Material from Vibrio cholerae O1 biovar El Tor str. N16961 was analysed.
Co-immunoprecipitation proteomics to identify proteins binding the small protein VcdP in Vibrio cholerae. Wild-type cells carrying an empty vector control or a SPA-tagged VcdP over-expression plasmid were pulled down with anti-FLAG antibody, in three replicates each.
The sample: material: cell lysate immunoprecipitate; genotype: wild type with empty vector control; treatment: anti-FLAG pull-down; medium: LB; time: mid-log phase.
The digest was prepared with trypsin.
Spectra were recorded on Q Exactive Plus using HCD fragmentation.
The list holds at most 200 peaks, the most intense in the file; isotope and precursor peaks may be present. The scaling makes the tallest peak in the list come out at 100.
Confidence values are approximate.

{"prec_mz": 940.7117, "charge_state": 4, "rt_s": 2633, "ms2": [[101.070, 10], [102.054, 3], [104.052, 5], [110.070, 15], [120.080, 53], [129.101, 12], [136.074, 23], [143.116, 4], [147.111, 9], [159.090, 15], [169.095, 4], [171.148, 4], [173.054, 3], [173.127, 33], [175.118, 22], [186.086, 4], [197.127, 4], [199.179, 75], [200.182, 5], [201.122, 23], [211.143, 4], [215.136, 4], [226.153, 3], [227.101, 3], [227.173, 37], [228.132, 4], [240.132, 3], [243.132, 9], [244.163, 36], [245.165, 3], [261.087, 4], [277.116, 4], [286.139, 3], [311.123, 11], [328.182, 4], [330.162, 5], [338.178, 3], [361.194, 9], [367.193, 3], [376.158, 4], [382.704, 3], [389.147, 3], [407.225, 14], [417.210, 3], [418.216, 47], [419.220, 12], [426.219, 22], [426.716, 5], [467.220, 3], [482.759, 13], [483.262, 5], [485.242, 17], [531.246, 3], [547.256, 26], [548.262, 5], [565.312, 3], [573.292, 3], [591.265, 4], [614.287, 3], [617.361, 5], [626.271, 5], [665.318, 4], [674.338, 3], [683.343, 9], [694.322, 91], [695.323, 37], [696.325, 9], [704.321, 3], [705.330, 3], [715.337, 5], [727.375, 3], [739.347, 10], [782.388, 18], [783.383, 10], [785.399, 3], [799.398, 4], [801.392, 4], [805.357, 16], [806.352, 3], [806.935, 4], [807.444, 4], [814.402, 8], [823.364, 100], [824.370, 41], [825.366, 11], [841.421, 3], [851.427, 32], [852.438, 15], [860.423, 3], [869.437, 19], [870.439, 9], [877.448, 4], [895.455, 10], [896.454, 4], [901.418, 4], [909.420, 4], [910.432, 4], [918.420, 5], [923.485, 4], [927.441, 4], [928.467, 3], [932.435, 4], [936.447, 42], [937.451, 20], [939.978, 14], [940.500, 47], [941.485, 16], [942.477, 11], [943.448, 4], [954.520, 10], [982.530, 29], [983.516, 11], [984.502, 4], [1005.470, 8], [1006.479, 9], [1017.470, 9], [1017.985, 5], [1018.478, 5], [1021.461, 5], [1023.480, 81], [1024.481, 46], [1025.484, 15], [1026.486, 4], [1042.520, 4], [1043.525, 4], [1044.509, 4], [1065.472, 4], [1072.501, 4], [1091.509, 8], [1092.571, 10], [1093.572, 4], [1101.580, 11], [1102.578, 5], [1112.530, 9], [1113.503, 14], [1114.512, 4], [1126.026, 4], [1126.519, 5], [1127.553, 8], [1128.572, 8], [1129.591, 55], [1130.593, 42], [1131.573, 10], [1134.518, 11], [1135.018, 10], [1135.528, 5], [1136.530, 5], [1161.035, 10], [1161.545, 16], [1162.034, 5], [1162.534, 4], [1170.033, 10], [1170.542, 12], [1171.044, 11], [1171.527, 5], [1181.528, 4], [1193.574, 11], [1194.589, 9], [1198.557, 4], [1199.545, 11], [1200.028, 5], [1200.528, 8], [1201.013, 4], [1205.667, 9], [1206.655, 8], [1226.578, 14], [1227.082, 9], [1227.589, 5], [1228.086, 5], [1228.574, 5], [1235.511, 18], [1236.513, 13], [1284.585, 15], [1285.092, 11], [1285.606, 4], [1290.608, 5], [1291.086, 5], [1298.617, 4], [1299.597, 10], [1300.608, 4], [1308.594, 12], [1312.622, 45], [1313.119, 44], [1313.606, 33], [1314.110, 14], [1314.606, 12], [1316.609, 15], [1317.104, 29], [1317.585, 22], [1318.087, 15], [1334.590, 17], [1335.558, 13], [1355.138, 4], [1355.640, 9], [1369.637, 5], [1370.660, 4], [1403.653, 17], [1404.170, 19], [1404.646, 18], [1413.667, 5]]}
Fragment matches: y(1) 175.118; y(2) 361.194; y(3) 418.216; y(4) 547.256; y(5) 694.322; y(6) 823.364; y(7) 936.447; y(8) 1023.480; y(10) 1193.574; y(16)(2+) 932.435; y(22)(2+) 1317.104; b(2) 227.173; b(7) 877.448; b(18)(2+) 1134.518; b(22)(2+) 1312.622; y(6)-H2O 805.357; y(8)-H2O 1005.470; y(11)-H2O 1290.608; y(21)-H2O(2+) 1226.578; y(22)-NH3(2+) 1308.594; b(7)-NH3 860.423; b(18)-NH3(2+) 1126.026; b(19)-H2O(2+) 1161.035; b(24)-H2O(2+) 1403.653; a(2) 199.179; int. DG 173.054; int. SI-CO 173.127; int. SI 201.122; int. LE-CO 215.136; int. QV 228.132; int. LE 243.132; int. ME 261.087; int. EF 277.116; int. IDG 286.139; int. SLE 330.162; int. SIH 338.178; int. MEQ 389.147; int. SIHF 485.242; immonium Q 101.070; immonium E 102.054; immonium M 104.052; immonium H 110.070; immonium F 120.080; immonium Y 136.074; immonium W 159.090; a(2) M+1 200.182; y(3) M+1 419.220; y(4) M+1 548.262; y(5) M+1 695.323; y(5) M+2 696.325; y(6) M+1 824.370; y(6) M+2 825.366; y(7) M+1 937.451; y(8)-H2O M+1 1006.479; y(8) M+1 1024.481; y(8) M+2 1025.484; y(8) M+3 1026.486; b(18)-NH3(2+) M+1 1126.519; b(18)(2+) M+1 1135.018; b(18)(2+) M+2 1135.528; b(19)-H2O(2+) M+1 1161.545; y(21)-H2O(2+) M+1 1227.082; y(21)-H2O(2+) M+2 1227.589; y(21)-H2O(2+) M+3 1228.086; b(22)(2+) M+1 1313.119
Possible peptides:
1. LIMEQVYLHYYENSIHFSAIDGISLEFEGWR, 0.90
Molecular formula: C175H251N41O50S; Calculated monoisotopic mass: 3758.8079 Da; Precursor mass error: +2.6 ppm; Explained intensity: 51%; Cleavages seen: 15 of 30; Measured neutral mass: 3758.818 Da; Stretches of unproven order: M3-Y7, L8-H9, Y10-I15, H16-S18, A19-D21